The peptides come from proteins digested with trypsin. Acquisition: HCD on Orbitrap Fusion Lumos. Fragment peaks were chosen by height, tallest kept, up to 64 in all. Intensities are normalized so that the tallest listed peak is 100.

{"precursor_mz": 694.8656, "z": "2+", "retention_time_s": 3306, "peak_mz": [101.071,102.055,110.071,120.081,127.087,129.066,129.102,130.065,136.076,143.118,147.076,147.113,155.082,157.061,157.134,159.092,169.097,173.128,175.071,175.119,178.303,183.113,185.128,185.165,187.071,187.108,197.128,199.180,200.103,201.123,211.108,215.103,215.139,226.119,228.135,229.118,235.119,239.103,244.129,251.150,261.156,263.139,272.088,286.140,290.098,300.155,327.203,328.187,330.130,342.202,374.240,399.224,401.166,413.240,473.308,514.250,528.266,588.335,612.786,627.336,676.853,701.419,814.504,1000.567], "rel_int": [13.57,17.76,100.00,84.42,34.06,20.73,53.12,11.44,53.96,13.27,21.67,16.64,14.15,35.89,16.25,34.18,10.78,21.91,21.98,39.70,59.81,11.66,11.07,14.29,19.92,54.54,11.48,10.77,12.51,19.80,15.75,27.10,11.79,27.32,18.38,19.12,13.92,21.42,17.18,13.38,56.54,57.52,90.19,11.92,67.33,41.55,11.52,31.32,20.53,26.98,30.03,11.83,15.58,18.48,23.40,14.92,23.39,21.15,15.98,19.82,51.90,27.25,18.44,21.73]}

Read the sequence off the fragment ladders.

Taking the precursor at m/z 694.8656 with its charge of 2+, we get a neutral mass of 1387.717 Da.

Series: y; read from: C-terminus; start: water plus a proton (19.018):
y1 147.113: +128.095 = K
y2 261.156: +114.043 = N
y3 374.240: +113.084 = L/I
y4 473.308: +99.068 = V
y5 588.335: +115.027 = D
y6 701.419: +113.084 = L/I
y7 814.504: +113.085 = L/I
y? 1000.567: +186.063 = perhaps W, or A + D, or E + G (order unknown)
What is left from the last y ion to MH+: 388.16 = an open gap

b series (read from the N-terminus; start 1.007, a proton):
b2 175.071: +174.064 = perhaps A + C, or S + S (order unknown)
b3 290.098: +115.027 = D

Between the cleavages of b 290.098 and y 1000.567, by the precursor mass: 99.07 = V

That gives <174.064>DV<186.063>LLDVLNK; these steps do not settle the rest. Leu and Ile weigh the same, so both are written L.

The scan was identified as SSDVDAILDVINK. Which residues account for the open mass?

SS weighs 174.064, for the gap of 174.064.
DA weighs 186.064, for the gap of 186.063.
The whole peptide comes to 1387.719 Da, against 1387.717 measured.

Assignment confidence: very strong
Assignments:
ion	m/z
y1-H2O	129.102
a2	147.076
y1	147.113
b2-H2O	157.061
b2	175.071
y2-NH3	244.129
y2	261.156
b3-H2O	272.088
internal VDA	286.140
b3	290.098
internal DAI	300.155
internal VIN	327.203
internal LDV	328.187
internal DVD	330.130
internal ILD	342.202
y3	374.240
internal VDAI	399.224
internal DVDA	401.166
internal DAIL	413.240
y4	473.308
y5	588.335
y6	701.419
y7	814.504
y9	1000.567